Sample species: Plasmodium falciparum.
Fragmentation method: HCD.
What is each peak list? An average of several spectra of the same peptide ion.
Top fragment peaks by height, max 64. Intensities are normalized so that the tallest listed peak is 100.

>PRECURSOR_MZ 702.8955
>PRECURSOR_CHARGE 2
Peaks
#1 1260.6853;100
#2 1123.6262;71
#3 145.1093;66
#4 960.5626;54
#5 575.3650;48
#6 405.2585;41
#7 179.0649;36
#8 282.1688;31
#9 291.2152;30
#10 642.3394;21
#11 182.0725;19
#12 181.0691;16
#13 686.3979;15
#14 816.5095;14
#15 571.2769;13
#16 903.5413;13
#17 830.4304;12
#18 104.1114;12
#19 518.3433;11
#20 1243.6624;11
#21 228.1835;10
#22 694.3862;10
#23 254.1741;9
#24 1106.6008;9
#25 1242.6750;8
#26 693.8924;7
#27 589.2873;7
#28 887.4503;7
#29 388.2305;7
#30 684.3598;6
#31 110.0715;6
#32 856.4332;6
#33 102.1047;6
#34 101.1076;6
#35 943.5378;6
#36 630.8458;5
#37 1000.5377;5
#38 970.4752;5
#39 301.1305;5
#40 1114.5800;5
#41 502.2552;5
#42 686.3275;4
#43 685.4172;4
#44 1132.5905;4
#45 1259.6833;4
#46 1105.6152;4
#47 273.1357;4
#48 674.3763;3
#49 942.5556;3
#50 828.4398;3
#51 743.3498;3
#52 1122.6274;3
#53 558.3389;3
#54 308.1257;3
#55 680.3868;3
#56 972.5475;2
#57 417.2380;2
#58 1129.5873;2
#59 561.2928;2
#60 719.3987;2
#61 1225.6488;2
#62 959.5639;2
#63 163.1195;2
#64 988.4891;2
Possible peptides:
1. (itraq4)-HYGSLQGLNK(itraq4) - 99%
Mods: an iTRAQ 4-plex tag on the N-terminus and an iTRAQ 4-plex tag on K10; Chemical formula: C57[13C]6H101N17[15N]2O17; Monoisotopic mass: 1403.7765 Da; Intensity explained: 63%
Peaks accounted for:
| m/z | ion |
|---|---|
| 110.0715 | Imm-H |
| 145.1093 | tag ion |
| 254.1741 | a1 |
| 282.1688 | b1 |
| 291.2152 | y1 |
| 308.1257 | int YGS |
| 388.2305 | y2-NH3 |
| 405.2585 | y2 |
| 417.2380 | a2 |
| 502.2552 | b3 |
| 518.3433 | y3 |
| 558.3389 | y4-NH3 |
| 561.2928 | a4 |
| 571.2769 | b4-H2O |
| 575.3650 | y4 |
| 589.2873 | b4 |
| 684.3598 | b5-H2O |
| 686.3979 | y5-NH3 |
| 693.8924 | prec-H2O^2 |
| 694.3862 | prec-NH3^2 |
| 816.5095 | y6 |
| 830.4304 | b6 |
| 887.4503 | b7 |
| 903.5413 | y7 |
| 942.5556 | y8-H2O |
| 943.5378 | y8-NH3 |
| 960.5626 | y8 |
| 972.5475 | a8 |
| 1000.5377 | b8 |
| 1105.6152 | y9-H2O |
| 1106.6008 | y9-NH3 |
| 1114.5800 | b9 |
| 1123.6262 | y9 |